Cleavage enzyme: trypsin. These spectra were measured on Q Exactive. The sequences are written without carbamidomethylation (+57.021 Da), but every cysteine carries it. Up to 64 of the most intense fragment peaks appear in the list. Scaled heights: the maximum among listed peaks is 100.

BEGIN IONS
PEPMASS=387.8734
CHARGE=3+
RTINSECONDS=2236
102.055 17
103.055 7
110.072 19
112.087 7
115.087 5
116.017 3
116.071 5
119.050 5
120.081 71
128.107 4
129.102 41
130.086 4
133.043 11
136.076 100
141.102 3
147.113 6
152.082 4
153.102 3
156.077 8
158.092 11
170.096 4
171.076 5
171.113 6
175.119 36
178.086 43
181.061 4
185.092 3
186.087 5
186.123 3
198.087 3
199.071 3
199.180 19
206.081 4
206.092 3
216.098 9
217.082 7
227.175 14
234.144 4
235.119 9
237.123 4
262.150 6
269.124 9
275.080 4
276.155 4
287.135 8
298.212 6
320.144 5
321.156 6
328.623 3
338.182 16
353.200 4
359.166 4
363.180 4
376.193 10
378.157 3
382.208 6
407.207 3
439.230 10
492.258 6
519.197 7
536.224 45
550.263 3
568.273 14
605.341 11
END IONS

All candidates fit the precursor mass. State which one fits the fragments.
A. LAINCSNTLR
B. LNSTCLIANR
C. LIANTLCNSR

C, LIANTLCNSR.

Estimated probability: 99%
Fragment matches: 112.087: immonium R-NH3, 133.043: immonium C(cam), 158.092: y1-NH3+, 175.119: y1+, 199.180: a2+, 227.175: b2+, 262.150: y2+, 269.124: ANT-H2O internal, 287.135: ANT internal, 298.212: b3+, 359.166: y3-NH3+, 376.193: y3+, 519.197: y4-NH3+, 536.224: y4+